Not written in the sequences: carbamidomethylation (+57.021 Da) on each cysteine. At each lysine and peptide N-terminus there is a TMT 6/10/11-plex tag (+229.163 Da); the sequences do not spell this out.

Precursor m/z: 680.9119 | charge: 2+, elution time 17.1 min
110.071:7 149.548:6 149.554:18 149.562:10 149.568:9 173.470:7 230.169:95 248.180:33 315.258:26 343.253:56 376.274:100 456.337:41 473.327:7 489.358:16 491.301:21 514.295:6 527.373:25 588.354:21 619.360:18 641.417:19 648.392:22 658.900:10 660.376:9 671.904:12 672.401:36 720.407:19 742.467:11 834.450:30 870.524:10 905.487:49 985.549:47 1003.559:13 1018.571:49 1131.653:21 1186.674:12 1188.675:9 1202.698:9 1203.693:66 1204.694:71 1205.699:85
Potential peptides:
1) LLANTQDK (high, 99%)
Modifications: only the fixed ones | Molecular formula: C54[13C]8H107N13[15N]2O18 | Precursor error: -2.6 ppm | Matched intensity: 59% | Bond coverage: 7 of 7 | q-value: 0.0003 | Observed mass: 1359.809 Da | Residues whose order the peaks leave open: none
Assignments:
| m/z | ion |
|---|---|
| 376.274 | y1 |
| 491.301 | y2 |
| 619.360 | y3 |
| 720.407 | y4 |
| 834.450 | y5 |
| 905.487 | y6 |
| 1018.571 | y7 |
| 343.253 | b1 |
| 456.337 | b2 |
| 527.373 | b3 |
| 641.417 | b4 |
| 742.467 | b5 |
| 870.524 | b6 |
| 985.549 | b7 |
| 315.258 | a1 |
| 671.904 | p-H2O(2+) |
| 672.401 | p-NH3(2+) |
| 230.169 | whole tag |

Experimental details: The sample originates from Thermochaetoides thermophila. Digestion of the proteins employed trypsin. Spectra were acquired by HCD fragmentation; the instrument was Q Exactive Plus.